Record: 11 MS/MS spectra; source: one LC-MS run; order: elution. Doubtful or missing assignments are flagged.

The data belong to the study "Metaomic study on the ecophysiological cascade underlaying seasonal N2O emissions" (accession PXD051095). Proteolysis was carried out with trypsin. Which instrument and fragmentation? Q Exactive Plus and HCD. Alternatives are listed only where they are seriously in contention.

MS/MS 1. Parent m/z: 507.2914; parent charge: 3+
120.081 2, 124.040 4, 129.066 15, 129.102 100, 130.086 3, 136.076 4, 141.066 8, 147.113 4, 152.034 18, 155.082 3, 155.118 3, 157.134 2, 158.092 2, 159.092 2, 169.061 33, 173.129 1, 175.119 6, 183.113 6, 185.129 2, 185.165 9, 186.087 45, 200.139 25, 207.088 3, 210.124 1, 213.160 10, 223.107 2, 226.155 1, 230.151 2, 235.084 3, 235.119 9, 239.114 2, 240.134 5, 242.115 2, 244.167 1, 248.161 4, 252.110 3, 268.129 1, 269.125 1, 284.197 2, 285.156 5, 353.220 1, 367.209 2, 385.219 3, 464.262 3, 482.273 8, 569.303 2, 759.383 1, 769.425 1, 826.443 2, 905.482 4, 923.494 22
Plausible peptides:
* GQVLAKPGSISPHTK | 99%
Bond coverage: 10 of 14
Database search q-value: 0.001
Fragment assignments: 147.113: y1, 248.161: y2, 385.219: y3, 482.273: y4, 569.303: y5, 769.425: y7, 826.443: y8, 923.494: y9, 186.087: b2, 285.156: b3, 129.102: y1-H2O, 130.086: y1-NH3, 230.151: y2-H2O, 367.209: y3-H2O, 464.262: y4-H2O, 905.482: y9-H2O, 169.061: b2-NH3, 268.129: b3-NH3, 158.092: a2, 242.115: PGS internal, 284.197: VLA internal

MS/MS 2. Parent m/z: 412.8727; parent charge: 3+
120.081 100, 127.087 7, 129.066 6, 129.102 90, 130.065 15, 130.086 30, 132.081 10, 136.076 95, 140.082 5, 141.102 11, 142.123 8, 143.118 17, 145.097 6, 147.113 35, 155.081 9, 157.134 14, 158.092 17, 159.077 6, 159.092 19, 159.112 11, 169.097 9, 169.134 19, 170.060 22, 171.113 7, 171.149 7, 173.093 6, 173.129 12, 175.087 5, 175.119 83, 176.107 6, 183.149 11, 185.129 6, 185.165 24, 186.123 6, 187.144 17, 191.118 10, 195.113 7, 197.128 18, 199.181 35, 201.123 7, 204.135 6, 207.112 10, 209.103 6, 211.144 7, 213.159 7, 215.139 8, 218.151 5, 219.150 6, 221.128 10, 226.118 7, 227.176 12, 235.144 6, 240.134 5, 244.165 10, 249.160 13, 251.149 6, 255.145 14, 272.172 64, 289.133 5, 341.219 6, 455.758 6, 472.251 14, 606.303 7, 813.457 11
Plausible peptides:
* KVYDQMAEPR | 90%
Bond coverage: 3 of 9
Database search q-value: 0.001
Fragment assignments: 175.119: y1, 272.172: y2, 472.251: y4, 158.092: y1-NH3, 255.145: y2-NH3, 211.144: b2-NH3, 136.076: immonium Y

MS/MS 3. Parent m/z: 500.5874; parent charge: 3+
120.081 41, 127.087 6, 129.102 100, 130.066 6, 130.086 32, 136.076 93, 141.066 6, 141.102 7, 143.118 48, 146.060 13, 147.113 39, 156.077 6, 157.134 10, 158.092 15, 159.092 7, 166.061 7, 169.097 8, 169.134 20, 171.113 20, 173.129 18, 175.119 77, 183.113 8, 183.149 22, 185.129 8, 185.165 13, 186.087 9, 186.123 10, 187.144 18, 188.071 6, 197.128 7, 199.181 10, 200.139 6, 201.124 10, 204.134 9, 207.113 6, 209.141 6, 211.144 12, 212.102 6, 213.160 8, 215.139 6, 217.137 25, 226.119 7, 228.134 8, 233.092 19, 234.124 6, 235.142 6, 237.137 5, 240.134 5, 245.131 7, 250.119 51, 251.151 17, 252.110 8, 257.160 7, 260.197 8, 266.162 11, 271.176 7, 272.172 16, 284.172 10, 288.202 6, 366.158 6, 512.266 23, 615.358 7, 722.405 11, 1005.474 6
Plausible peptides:
* MLLHNAMEEQKR | 55%
Fragment assignments: 175.119: y1, 1005.474: y8, 245.131: b2, 158.092: y1-NH3, 217.137: a2

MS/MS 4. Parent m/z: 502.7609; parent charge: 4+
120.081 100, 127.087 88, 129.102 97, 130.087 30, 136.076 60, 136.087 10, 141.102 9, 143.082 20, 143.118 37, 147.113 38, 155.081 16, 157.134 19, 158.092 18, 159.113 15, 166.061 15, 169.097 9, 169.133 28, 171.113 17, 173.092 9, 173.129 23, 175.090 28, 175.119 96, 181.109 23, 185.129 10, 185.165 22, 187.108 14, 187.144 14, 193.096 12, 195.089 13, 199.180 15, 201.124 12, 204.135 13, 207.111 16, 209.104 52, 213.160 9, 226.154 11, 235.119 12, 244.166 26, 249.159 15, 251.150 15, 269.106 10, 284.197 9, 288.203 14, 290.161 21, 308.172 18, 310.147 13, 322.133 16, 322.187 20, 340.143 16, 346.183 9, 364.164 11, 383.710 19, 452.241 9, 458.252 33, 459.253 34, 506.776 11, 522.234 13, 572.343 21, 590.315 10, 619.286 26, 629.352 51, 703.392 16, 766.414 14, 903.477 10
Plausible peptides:
* AMHAVLDRNPHHGIHFR | 90%
Bond coverage: 7 of 16
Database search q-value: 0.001
Fragment assignments: 175.119: y1, 322.187: y2, 459.253: y3, 629.352: y5, 766.414: y6, 383.710: y6++, 903.477: y7, 452.241: y7++, 340.143: b3, 158.092: y1-NH3, 322.133: b3-H2O, 175.090: a2, 284.197: AVL internal, 308.172: HAV internal, 120.081: immonium F

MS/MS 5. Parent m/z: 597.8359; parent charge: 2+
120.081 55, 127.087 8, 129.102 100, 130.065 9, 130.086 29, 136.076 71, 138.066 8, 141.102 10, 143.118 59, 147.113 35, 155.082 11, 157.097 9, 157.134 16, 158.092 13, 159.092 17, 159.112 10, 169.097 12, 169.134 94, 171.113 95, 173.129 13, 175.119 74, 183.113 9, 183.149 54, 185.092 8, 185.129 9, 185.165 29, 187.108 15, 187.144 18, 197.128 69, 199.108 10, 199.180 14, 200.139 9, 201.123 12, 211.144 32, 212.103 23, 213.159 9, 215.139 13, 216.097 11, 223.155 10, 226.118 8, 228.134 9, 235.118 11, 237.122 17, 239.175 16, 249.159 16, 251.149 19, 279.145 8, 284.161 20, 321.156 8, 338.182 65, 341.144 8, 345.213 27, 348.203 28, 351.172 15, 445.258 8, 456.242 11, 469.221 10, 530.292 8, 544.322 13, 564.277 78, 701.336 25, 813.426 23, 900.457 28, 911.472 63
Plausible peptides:
* VALPLHPEYR | 99%
Bond coverage: 6 of 9
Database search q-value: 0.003
Fragment assignments: 175.119: y1, 338.182: y2, 564.277: y4, 701.336: y5, 351.172: y5++, 911.472: y7, 456.242: y7++, 171.113: b2, 158.092: y1-NH3, 321.156: y2-NH3, 143.118: a2, 348.203: PLH internal, 445.258: PLHP internal, 136.076: immonium Y

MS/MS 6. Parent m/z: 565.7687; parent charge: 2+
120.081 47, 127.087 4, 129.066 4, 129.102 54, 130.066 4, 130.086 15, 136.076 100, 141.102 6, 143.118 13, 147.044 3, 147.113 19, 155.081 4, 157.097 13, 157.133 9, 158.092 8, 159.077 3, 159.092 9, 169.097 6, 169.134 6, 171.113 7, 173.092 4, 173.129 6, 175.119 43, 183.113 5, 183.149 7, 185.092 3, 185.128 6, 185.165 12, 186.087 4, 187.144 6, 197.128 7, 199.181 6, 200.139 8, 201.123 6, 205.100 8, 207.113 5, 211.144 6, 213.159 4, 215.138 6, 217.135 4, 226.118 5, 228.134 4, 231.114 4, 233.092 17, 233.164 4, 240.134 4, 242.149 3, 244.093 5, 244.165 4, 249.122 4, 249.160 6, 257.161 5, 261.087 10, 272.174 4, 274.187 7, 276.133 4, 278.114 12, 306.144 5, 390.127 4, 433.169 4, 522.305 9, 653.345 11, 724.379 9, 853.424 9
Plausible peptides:
* YNEAMTFVR | 99%
Bond coverage: 6 of 8
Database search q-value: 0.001
Fragment assignments: 175.119: y1, 274.187: y2, 522.305: y4, 653.345: y5, 724.379: y6, 853.424: y7, 278.114: b2, 158.092: y1-NH3, 257.161: y2-NH3, 261.087: b2-NH3, 390.127: b3-NH3, 231.114: TF-H2O internal, 244.093: NE internal, 249.122: TF internal, 120.081: immonium F, 136.076: immonium Y

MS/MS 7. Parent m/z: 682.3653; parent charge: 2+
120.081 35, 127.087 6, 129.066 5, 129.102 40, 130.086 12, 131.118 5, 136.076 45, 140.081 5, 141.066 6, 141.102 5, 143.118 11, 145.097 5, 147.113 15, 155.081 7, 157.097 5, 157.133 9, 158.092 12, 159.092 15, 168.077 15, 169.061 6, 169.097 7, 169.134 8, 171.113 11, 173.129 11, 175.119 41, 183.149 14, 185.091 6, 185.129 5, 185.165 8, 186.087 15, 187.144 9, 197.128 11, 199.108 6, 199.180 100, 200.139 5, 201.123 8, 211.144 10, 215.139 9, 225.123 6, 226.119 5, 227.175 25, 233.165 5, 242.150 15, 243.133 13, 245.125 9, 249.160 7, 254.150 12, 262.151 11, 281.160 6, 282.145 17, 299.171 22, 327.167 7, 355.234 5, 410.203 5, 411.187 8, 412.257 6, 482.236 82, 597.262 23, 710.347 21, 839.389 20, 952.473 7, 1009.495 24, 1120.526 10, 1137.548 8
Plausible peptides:
* IIQGLEIDGYSR | 99%
Bond coverage: 9 of 11
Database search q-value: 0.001
Fragment assignments: 175.119: y1, 262.151: y2, 482.236: y4, 597.262: y5, 710.347: y6, 839.389: y7, 952.473: y8, 1009.495: y9, 1137.548: y10, 227.175: b2, 355.234: b3, 412.257: b4, 158.092: y1-NH3, 245.125: y2-NH3, 1120.526: y10-NH3, 199.180: a2, 143.118: GL-CO internal, 171.113: GL internal, 186.087: QG internal, 215.139: LE-CO internal, 225.123: LE-H2O internal, 242.150: IQ internal, 243.133: LE internal, 299.171: IQG internal, 136.076: immonium Y

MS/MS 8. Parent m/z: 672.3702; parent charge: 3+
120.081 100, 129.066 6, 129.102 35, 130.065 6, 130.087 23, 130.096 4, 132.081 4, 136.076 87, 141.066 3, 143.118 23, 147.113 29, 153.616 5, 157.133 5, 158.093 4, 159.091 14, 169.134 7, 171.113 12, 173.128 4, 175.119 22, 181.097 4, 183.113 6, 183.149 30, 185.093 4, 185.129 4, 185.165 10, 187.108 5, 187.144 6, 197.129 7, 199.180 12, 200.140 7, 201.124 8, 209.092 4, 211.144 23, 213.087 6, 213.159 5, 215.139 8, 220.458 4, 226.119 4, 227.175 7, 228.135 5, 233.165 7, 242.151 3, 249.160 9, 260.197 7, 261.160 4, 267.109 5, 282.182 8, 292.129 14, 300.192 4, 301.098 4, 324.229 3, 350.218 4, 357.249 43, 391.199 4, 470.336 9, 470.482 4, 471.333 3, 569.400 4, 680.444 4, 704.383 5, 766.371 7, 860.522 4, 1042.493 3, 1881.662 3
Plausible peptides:
* LVHETDAFELYQVLPLK | 99%
Bond coverage: 9 of 16
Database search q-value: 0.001
Fragment assignments: 147.113: y1, 260.197: y2, 357.249: y3, 470.336: y4, 569.400: y5, 860.522: y7, 213.159: b2, 350.218: b3, 766.371: b7, 129.102: y1-H2O, 130.087: y1-NH3, 185.165: a2, 183.149: LP-CO internal, 200.140: QV-CO internal, 211.144: LP internal, 228.135: QV internal, 267.109: HE internal, 292.129: YQ internal, 324.229: LPL internal, 391.199: YQV internal, 120.081: immonium F, 136.076: immonium Y

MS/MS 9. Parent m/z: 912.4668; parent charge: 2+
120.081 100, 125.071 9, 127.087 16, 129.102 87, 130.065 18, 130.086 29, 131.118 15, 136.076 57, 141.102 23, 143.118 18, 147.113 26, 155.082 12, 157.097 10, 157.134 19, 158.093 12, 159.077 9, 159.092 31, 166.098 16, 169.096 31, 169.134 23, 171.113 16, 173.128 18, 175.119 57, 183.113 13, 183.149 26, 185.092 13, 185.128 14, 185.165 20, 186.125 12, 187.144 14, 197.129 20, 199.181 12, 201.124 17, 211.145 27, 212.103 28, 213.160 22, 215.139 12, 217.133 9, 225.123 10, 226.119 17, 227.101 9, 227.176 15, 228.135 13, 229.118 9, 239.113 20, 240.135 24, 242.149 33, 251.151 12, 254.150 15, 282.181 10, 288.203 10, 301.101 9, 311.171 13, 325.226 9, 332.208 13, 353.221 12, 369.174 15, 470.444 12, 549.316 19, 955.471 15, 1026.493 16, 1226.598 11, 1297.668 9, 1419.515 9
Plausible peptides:
* IQEGVASLAGYADVFQR | 90%
Bond coverage: 7 of 16
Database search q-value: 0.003
Fragment assignments: 175.119: y1, 549.316: y4, 955.471: y8, 1026.493: y9, 1226.598: y11, 1297.668: y12, 242.149: b2, 158.093: y1-NH3, 225.123: b2-NH3, 228.135: GVA internal, 120.081: immonium F, 136.076: immonium Y

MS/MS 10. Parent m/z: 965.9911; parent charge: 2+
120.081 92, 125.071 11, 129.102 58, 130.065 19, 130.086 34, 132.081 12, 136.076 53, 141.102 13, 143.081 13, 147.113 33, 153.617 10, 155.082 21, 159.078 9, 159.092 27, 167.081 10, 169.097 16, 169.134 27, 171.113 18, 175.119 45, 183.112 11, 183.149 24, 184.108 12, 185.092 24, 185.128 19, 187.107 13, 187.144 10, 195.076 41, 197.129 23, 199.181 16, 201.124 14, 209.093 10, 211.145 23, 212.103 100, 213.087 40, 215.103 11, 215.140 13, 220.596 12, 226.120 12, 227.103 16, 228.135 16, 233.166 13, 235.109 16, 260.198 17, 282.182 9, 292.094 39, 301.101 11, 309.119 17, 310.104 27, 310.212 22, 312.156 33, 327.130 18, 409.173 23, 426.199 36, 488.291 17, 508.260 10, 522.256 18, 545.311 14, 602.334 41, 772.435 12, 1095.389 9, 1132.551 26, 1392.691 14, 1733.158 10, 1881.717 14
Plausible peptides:
* NPDVIFLGGMDAVGGPMLK | 99%
Bond coverage: 11 of 18
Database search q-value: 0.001
Fragment assignments: 147.113: y1, 260.198: y2, 488.291: y4, 545.311: y5, 602.334: y6, 772.435: y8, 1132.551: y12, 1392.691: y14, 212.103: b2, 327.130: b3, 426.199: b4, 129.102: y1-H2O, 130.086: y1-NH3, 195.076: b2-NH3, 309.119: b3-H2O, 310.104: b3-NH3, 409.173: b4-NH3, 522.256: b5-NH3, 184.108: a2, 155.082: GP internal, 171.113: LG internal, 185.092: PD-CO internal, 187.107: DV-CO internal, 213.087: PD internal, 215.103: DV internal, 228.135: LGG internal, 312.156: PDV internal, 120.081: immonium F

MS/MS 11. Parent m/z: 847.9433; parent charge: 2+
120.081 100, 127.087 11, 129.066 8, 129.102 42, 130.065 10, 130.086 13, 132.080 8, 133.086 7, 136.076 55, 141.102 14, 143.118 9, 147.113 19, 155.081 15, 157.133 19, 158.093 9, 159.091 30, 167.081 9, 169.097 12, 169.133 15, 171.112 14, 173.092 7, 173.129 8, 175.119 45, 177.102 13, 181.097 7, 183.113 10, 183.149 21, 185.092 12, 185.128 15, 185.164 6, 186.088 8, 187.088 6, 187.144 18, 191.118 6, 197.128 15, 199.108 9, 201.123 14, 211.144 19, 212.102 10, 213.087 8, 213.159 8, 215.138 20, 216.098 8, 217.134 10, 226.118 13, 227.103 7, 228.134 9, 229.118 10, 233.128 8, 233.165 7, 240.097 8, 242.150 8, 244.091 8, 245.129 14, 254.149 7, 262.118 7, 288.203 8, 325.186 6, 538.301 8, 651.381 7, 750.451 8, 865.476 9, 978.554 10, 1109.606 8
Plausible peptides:
* LTDQQMLDVLSYIR | 99%
Bond coverage: 9 of 13
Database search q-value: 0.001
Fragment assignments: 175.119: y1, 288.203: y2, 538.301: y4, 651.381: y5, 750.451: y6, 865.476: y7, 978.554: y8, 1109.606: y9, 215.138: b2, 158.093: y1-NH3, 197.128: b2-H2O, 187.144: a2, 136.076: immonium Y